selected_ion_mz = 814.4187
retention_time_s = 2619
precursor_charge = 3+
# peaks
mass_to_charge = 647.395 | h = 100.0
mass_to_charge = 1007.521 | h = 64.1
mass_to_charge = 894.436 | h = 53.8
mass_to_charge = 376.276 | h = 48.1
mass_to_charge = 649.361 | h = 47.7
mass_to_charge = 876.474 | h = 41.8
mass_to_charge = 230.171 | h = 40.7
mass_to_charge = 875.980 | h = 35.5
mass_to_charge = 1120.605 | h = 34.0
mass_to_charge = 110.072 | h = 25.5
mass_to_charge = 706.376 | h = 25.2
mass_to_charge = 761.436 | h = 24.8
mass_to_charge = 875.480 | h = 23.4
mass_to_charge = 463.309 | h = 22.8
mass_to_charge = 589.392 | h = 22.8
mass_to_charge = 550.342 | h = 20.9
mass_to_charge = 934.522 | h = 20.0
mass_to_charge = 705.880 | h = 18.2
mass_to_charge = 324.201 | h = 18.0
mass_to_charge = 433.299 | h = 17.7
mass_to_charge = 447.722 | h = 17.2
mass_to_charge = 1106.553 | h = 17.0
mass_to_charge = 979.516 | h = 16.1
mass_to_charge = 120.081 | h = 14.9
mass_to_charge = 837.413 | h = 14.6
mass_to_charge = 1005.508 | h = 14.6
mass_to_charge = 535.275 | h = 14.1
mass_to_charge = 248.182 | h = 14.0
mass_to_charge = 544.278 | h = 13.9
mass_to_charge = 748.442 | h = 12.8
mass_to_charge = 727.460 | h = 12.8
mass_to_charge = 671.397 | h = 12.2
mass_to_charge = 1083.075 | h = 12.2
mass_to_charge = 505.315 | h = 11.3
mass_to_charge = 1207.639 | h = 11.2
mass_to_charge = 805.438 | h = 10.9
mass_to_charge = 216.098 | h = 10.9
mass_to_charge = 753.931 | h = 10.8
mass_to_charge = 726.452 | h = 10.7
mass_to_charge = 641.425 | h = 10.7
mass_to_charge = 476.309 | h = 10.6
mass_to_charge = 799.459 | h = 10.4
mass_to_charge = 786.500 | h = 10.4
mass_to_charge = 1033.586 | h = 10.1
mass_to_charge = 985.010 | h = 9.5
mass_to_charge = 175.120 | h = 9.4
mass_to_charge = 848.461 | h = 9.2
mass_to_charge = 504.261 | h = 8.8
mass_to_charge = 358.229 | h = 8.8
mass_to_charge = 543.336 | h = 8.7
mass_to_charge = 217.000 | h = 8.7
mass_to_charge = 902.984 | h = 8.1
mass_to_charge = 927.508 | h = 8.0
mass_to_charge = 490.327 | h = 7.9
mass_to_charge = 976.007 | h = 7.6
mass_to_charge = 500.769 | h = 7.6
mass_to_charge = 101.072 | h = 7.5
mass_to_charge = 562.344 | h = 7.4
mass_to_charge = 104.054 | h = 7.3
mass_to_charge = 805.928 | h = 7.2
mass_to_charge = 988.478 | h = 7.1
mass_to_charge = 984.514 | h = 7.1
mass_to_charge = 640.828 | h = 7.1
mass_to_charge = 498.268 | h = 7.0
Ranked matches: {"(tmt)-QFSNMGLLSQTEDNPSSK(tmt)": "99%"}
Elemental formula: C98[13C]8H171N25[15N]2O36S
Monoisotopic mass: 2440.2310 Da
Mass error: +1.3 ppm
Observed mass: 2440.234 Da
Stretches of unproven order: F2-N4, E12-D13
Fragment matches: 101.072: Q immonium, 104.054: M immonium, 120.081: F immonium, 216.098: internal-SQ, 230.171: tag ion, 324.201: y4++, 358.229: b1, 376.276: y1, 463.309: y2, 550.342: y3, 647.395: y4, 706.376: b4, 761.436: y5, 837.413: b5, 894.436: b6, 988.478: y7-NH3, 1005.508: y7, 1007.521: b7, 1106.553: y8, 1120.605: b8, 1207.639: b9

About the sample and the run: The sample under study is from Rattus norvegicus. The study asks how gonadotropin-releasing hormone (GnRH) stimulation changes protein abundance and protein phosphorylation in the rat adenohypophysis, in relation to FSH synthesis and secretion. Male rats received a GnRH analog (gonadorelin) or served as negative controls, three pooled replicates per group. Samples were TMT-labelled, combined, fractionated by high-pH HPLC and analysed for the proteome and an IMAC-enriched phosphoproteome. Sample conditions: material: adenohypophysis; multiplexed conditions: negative control and GnRH (gonadorelin) treated. The proteins had been digested by trypsin. Fragmentation: HCD; instrument: Q Exactive HF.